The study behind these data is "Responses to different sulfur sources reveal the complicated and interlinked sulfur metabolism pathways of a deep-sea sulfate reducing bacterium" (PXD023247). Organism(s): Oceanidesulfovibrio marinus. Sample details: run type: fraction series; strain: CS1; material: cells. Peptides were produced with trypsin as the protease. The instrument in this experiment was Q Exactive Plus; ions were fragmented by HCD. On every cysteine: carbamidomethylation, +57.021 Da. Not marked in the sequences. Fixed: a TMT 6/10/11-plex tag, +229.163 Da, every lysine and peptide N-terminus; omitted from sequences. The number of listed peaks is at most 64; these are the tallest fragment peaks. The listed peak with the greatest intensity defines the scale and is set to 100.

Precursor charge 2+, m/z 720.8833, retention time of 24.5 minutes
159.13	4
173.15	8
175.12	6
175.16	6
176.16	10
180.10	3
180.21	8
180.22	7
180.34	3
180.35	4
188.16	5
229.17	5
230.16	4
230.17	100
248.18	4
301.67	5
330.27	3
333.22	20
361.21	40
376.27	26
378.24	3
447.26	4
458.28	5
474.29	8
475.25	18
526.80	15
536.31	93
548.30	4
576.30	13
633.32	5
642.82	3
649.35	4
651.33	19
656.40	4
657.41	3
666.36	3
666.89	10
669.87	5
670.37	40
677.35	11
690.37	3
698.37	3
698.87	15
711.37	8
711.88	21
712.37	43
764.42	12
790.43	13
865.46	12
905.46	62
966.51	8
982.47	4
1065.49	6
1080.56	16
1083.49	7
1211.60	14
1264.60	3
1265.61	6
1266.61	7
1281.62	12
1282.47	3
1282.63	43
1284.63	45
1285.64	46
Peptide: MNTTLDCK 99%
PTMs: only the fixed ones
Calculated monoisotopic mass: 1439.7518 Da
Precursor error: +0.2 ppm
Protein: Sulfurtransferase-like selenium metabolism protein YedF (yedF, A0ABX6NBY2)
Residues: 1-8
Precursor neutral mass: 1439.752 Da
Stretches of unproven order: none
Fragment annotation: 376.27: y1+ +K; 536.31: y2+ +C; 651.33: y3+ +D; 764.42: y4+ +L; 865.46: y5+ +T; 966.51: y6+ +T; 1080.56: y7+ +N; 361.21: b1+ +M; 475.25: b2+ +N; 576.30: b3+ +T; 677.35: b4+ +T; 790.43: b5+ +L; 905.46: b6+ +D; 1065.49: b7+ +C; 633.32: y3-H2O+; 333.22: a1+; 447.26: a2+; 548.30: a3+; 649.35: a4+; 711.88: parent-H2O++; 712.37: parent-NH3++; 230.17: whole tag